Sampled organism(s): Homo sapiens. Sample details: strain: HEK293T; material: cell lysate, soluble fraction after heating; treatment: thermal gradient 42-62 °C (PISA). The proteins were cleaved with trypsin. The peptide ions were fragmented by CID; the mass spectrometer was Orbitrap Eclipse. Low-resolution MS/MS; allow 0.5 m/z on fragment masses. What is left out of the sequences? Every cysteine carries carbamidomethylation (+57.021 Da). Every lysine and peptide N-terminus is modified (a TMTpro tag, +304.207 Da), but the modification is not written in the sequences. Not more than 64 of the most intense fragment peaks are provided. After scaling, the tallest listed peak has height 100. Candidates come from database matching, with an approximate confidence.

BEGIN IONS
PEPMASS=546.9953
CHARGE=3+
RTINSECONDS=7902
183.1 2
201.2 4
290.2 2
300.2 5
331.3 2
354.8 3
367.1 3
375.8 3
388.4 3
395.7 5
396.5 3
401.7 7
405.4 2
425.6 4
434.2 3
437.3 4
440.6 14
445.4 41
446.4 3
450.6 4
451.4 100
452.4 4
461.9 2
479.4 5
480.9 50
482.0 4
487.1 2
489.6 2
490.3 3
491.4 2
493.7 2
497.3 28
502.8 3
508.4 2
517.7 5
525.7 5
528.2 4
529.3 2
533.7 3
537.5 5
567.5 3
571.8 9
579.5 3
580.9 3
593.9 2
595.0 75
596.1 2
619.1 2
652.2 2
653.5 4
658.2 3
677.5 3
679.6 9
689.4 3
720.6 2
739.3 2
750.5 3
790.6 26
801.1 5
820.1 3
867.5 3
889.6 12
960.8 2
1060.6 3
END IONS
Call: WDAIVAEVK, probability 99%
Mods: only the fixed ones
Elemental formula: C64[13C]14H125N13[15N]4O20
Share of listed intensity explained: 62%
Bond coverage: 5 of 8
Source protein: Utrophin (UTRN, P46939)
Position in protein: 2065-2073
Species: Homo sapiens
Precursor neutral mass: 1637.964 Da
What each peak is:
- 425.6: y5^2+
- 445.4: b5^2+
- 451.4: y1
- 452.4: y1 isotope
- 480.9: b6^2+
- 595.0: b8^2+
- 677.5: b3
- 679.6: y3
- 750.5: y4
- 790.6: b4
- 889.6: b5
- 960.8: b6